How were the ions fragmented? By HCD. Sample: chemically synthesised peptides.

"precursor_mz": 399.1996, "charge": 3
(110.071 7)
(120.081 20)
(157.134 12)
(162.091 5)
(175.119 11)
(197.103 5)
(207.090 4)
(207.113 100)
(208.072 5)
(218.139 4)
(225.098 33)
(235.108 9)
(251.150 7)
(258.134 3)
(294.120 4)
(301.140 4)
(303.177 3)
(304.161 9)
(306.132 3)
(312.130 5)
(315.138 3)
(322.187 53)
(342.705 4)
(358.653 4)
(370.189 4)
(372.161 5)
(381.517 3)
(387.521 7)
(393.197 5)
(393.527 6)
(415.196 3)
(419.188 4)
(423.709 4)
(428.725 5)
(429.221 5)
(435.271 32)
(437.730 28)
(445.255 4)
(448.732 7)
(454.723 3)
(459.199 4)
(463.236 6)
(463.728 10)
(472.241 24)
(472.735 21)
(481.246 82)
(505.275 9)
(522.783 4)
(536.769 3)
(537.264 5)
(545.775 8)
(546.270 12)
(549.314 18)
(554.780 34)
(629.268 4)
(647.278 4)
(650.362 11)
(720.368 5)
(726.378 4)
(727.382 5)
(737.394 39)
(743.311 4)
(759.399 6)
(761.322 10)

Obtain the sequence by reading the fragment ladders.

At charge 3+, a precursor m/z of 399.1996 gives a neutral mass of 1194.577 Da.

The y-ion series, read from the C-terminus, with a start of 19.018 (water plus a proton):
y1 175.119: +156.101 = R
y2 322.187: +147.068 = F
y3 435.271: +113.084 = L/I
y4 549.314: +114.043 = N
y5 650.362: +101.048 = T
y6 737.394: +87.032 = S
Intact peptide (MH+) less the final y ion: 458.19 = a gap, left open

b series, read from the N-terminus, starting from a proton (1.007):
b2 235.108: +234.101 = possibly A + Y, or F + S, or H + P
b4 459.199: +224.091 = possibly H + S
b6 647.278: +188.079 = possibly G + M, or S + T
b7 761.322: +114.044 = N
Step from the last b ion to MH+ less water: 416.25 = a gap, left open

Putting the steps together: [gap 234.101][gap 224.091]STNLFR. This is not a full sequence. L stands for leucine or isoleucine, which have the same mass.

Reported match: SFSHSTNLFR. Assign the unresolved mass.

234.101 Da is SF, whose residues add up to 234.100.
224.091 Da is SH, whose residues add up to 224.091.
Peptide mass: 1194.578 Da (calculated).

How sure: confident, 99%
Peak assignments: 110.071 [imm(H)]; 120.081 [imm(F)]; 175.119 [y1]; 197.103 [internal-SH-CO]; 207.090 [internal-SH-H2O]; 207.113 [a2]; 218.139 [y3^2]; 225.098 [internal-SH]; 235.108 [b2]; 294.120 [internal-SHS-H2O]; 312.130 [internal-SHS]; 315.138 [b6-H2O^2]; 322.187 [y2]; 370.189 [y9^3]; 372.161 [b7-H2O^2]; 393.197 [parent-H2O^3]; 393.527 [parent-NH3^3]; 428.725 [y7-H2O^2]; 429.221 [y7-NH3^2]; 435.271 [y3]; 437.730 [y7^2]; 459.199 [b4]; 472.241 [y8-H2O^2]; 472.735 [y8-NH3^2]; 481.246 [y8^2]; 545.775 [y9-H2O^2]; 546.270 [y9-NH3^2]; 549.314 [y4]; 554.780 [y9^2]; 629.268 [b6-H2O]; 647.278 [b6]; 650.362 [y5]; 720.368 [y6-NH3]; 737.394 [y6]; 743.311 [b7-H2O]; 761.322 [b7]